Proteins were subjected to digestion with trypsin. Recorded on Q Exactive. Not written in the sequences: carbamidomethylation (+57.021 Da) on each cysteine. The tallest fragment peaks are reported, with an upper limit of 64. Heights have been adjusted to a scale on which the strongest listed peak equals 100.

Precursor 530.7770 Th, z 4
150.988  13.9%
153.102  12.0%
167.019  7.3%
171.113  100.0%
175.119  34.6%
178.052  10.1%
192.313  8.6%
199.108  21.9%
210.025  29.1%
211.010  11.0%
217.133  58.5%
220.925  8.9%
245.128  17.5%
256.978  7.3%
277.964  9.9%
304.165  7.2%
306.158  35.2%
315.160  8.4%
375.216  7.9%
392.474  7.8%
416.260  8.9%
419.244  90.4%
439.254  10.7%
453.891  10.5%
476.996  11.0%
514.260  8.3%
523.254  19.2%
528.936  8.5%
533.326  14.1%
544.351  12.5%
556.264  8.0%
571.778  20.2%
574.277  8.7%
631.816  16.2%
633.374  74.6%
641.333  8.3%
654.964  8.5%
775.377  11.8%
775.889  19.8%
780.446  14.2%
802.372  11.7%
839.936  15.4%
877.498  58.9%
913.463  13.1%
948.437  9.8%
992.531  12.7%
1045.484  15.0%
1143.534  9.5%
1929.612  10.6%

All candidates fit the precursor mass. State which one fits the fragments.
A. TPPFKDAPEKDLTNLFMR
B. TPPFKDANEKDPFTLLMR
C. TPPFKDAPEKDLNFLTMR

The answer is B.

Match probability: 99%
Ions assigned: 171.113 [a2+] | 419.244 [y3+] | 633.374 [y5+] | 877.498 [y7+] | 217.133 [int(PF-CO)] | 306.158 [y2+] | 175.119 [y1+] | 199.108 [b2+] | 245.128 [int(PF)] | 780.446 [y6+] | 992.531 [y8+] | 775.377 [y13++] | 439.254 [y7++] | 641.333 [y16+++]